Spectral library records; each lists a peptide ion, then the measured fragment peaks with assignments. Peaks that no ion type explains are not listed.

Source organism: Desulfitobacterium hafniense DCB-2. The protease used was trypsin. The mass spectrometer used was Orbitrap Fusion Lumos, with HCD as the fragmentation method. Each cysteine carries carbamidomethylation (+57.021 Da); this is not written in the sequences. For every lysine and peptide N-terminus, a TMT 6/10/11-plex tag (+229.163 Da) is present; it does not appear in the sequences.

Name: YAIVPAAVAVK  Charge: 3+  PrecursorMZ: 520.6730
```text
141.1033 [105] internal PA-CO
143.1189 [103] internal AV-CO
169.0984 [246] internal PA
171.1141 [63] internal AV
230.1718 [182] whole tag
240.1360 [244] internal PAA
242.1517 [19] internal AAV
339.2051 [29] internal VPAA
365.2418 [27] a(1)
376.2787 [508] y(1)
393.2366 [102] b(1)
410.2428 [16] internal PAAVA
436.2792 [35] a(2)
464.2744 [339] b(2)
475.3480 [525] y(2)
546.3856 [587] y(3)
549.3643 [75] a(3)
577.3591 [641] b(3)
645.4544 [133] y(4)
648.4329 [42] a(4)
676.4279 [1000] b(4)
716.4918 [78] y(5)
773.4814 [12] b(5)
787.5295 [40] y(6)
816.5232 [20] a(6)
844.5187 [182] b(6)
884.5825 [26] y(7)
885.5847 [27] y(7) M+1
887.5604 [20] a(7)
915.5561 [180] b(7)
```
Estimated probability: 0.99